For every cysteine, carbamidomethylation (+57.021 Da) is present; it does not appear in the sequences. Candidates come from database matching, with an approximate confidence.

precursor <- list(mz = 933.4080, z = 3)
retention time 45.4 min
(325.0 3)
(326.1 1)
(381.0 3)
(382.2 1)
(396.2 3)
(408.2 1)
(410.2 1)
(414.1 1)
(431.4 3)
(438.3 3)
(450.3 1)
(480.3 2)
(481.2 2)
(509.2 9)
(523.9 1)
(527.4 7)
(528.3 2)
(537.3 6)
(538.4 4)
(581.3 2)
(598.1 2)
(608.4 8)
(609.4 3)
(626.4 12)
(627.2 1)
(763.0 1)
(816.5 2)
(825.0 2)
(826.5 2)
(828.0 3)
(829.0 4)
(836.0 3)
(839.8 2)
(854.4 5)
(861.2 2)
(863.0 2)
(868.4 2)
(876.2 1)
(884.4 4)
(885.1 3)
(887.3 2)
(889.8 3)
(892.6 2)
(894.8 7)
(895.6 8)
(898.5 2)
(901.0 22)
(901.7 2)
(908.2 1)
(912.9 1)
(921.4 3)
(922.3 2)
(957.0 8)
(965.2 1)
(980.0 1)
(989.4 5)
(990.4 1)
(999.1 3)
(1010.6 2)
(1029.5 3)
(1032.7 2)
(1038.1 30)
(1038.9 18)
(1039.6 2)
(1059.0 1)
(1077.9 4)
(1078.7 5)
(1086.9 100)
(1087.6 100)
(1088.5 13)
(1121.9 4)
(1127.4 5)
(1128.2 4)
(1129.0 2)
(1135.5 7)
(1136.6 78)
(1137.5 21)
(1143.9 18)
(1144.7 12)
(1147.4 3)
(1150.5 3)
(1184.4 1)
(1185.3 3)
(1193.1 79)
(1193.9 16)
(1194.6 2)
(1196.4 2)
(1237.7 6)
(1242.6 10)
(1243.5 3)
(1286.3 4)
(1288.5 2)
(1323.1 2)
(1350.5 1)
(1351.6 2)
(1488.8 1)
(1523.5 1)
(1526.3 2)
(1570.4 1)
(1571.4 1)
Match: VGASVLVPYGAES(ph)S(ph)EESDEESKGLAK
Certainty: speculative, 30%
Other candidates: VGASVLVPYGAES(ph)SEES(ph)DEESKGLAK, speculative, 25%; VGASVLVPYGAESS(ph)EES(ph)DEESKGLAK, speculative, 20%; VGASVLVPYGAES(ph)SEESDEES(ph)KGLAK, speculative, 10%
The doubt is over which residue is modified.
Protein's organism: Mus musculus
Neutral mass: 2797.202 Da
Fragment ions for the leading candidate: {"b5-H2O": 396.2, "y8^2+": 431.4, "b6-H2O": 509.2, "b6": 527.4, "b6 13C": 528.3, "b7-H2O": 608.4, "b7-H2O 13C": 609.4, "b7": 626.4, "b7 13C": 627.2, "b17-H3PO4^2+": 863.0, "precursor-H3PO4^3+": 901.0, "y17^2+": 957.0, "y18-H3PO4^2+": 989.4, "y18-H2O^2+": 1029.5, "y19-H3PO4^2+ or y18^2+": 1038.1, "y19^2+": 1086.9, "y20^2+": 1136.6, "b12 or y21-H3PO4^2+": 1143.9, "y21^2+": 1193.1, "y23^2+": 1286.3}

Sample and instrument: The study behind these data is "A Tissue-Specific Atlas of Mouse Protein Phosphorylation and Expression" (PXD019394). Sampled organism(s): Mus musculus. Conditions of this sample: run type: fraction series; material: testis; extract: phosphopeptides, SCX-IMAC enrichment; fraction: 4. The peptides come from proteins digested with trypsin. The mass spectrometer used was LTQ Orbitrap, with CID as the fragmentation method. MS2 resolution: low (0.5 m/z tolerance).